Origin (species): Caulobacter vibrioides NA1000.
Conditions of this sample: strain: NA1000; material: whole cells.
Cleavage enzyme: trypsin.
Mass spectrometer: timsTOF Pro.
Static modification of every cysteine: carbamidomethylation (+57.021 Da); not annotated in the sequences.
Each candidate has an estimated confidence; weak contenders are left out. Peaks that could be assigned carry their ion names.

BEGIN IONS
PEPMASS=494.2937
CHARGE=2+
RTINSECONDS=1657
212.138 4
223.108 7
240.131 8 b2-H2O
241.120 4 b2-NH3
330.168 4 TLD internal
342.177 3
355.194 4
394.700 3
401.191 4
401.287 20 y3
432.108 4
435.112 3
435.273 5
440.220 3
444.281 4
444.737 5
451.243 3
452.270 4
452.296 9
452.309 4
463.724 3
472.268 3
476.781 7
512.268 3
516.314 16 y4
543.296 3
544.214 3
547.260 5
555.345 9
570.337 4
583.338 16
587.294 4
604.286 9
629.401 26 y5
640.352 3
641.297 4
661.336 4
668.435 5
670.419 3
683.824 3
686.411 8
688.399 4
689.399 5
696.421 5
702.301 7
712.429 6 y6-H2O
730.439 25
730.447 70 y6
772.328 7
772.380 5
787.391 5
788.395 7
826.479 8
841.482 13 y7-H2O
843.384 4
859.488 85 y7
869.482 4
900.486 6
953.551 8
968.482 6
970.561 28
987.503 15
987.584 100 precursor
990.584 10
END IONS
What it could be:
* KETLDLIR: 99%
Mods: none | Chemical formula: C43H78N12O14 | Precursor mass error: -3.2 ppm | Bonds covered: 5 of 7 | From protein: Transcriptional regulator of stalk biogenesis staR (staR, A0A0H3C9J9) | Residues: 95-102